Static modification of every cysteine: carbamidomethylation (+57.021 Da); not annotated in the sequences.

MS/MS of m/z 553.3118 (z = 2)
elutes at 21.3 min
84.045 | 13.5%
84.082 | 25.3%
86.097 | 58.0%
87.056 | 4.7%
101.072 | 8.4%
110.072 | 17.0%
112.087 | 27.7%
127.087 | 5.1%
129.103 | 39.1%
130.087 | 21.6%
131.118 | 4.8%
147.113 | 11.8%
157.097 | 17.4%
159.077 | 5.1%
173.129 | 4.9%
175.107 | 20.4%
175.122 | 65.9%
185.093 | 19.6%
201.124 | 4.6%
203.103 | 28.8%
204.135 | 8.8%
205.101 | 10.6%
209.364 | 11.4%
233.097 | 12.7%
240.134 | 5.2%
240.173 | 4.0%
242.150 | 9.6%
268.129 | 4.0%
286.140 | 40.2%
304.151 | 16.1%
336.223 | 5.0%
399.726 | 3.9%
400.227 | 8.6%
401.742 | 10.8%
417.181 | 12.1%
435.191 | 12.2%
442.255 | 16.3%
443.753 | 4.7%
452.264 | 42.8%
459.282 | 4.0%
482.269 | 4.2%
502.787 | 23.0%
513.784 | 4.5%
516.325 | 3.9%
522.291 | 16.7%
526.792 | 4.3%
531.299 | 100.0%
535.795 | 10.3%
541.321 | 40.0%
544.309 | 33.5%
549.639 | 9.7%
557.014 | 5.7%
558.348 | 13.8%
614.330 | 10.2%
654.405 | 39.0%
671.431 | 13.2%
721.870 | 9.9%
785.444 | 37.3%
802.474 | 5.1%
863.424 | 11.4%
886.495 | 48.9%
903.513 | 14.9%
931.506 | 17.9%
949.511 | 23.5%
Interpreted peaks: 175.12: y1, 459.28: y3, 558.35: y4, 671.43: y5, 336.22: y5++, 802.47: y6, 401.74: y6++, 903.51: y7, 452.26: y7++, 502.79: y8++, 203.10: b2, 304.15: b3, 435.19: b4, 931.51: b8, 442.26: y3-NH3, 541.32: y4-NH3, 654.41: y5-NH3, 785.44: y6-NH3, 886.50: y7-NH3, 443.75: y7-NH3++, 185.09: b2-H2O, 286.14: b3-H2O, 417.18: b4-H2O, 175.11: a2, 544.31: parent-H2O++, 205.10: int(TM-CO), 233.10: int(TM), 84.05: imm Q-NH3, 86.10: imm L/I, 101.07: imm Q, 112.09: imm R-NH3
Top candidate: TTTMIVQRR - 99%
Chemical formula: C45H84N16O14S
Bonds covered: 7 of 8
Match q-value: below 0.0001
Measured neutral mass: 1104.609 Da

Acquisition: The analysed material came from Burkholderia sp. H5.7(2011). Cell pellets lysed in SDS buffer with freeze-thaw and bead beating; SDS-PAGE lanes cut into four sections, in-gel trypsin digestion; nanoLC C18 60 min gradient, Q Exactive HF data-dependent MS/MS; three technical replicates. Enzyme used for proteolysis: trypsin.